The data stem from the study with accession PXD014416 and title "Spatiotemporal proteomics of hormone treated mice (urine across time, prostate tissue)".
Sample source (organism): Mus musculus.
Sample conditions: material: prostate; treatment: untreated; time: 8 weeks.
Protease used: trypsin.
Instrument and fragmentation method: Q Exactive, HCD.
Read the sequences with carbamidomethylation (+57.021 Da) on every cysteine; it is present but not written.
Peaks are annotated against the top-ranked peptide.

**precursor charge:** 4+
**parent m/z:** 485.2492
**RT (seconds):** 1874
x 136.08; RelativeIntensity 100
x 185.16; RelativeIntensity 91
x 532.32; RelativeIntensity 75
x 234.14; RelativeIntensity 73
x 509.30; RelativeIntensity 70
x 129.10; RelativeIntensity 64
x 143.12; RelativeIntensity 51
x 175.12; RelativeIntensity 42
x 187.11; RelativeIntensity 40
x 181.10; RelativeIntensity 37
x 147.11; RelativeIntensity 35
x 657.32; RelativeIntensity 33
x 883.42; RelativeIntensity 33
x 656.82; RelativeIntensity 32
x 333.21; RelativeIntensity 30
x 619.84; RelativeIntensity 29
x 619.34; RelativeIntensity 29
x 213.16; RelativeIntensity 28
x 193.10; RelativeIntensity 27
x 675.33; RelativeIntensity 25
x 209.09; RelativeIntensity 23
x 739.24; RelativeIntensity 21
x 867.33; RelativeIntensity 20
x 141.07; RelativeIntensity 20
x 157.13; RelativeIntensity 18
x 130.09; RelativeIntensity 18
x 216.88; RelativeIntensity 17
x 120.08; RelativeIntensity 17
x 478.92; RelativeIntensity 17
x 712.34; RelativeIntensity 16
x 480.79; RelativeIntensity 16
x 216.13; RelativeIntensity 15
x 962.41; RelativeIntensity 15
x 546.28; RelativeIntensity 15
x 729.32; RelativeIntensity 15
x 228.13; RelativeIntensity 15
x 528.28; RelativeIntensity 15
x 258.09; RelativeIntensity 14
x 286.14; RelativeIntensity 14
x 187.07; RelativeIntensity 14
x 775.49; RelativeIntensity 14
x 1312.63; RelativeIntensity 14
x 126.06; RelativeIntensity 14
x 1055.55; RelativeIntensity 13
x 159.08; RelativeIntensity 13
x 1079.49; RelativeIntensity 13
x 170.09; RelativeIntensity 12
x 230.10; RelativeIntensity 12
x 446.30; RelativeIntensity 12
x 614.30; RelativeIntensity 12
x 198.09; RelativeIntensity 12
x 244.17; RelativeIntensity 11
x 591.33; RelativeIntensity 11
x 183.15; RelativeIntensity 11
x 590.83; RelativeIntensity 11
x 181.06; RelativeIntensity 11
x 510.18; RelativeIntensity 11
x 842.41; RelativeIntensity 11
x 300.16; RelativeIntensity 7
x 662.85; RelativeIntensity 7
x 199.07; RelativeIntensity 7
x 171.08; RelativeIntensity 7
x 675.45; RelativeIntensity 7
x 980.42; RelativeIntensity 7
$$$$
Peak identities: y(1) (147.11), y(2) (234.14), y(3) (333.21), y(4) (446.30), y(9) (1055.55), y(9)^2 (528.28), y(11) (1312.63), y(11)^2 (656.82), b(2) (213.16), y(1)-H2O (129.10), y(1)-NH3 (130.09), y(2)-H2O (216.13), y(12)-NH3^2 (712.34), a(2) (185.16), internal ADV (286.14), internal PCHD (510.18), internal PCHDND (739.24), y(11)^2 13C (657.32)
Top hit: VLADVQPCHDNDKIVSK (probable, 90%)
Molecular formula: C82H136N24O28S | Theoretical neutral mass: 1936.9677 Da | Bonds covered: 7 of 16 | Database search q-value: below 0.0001 | Precursor neutral mass: 1936.968 Da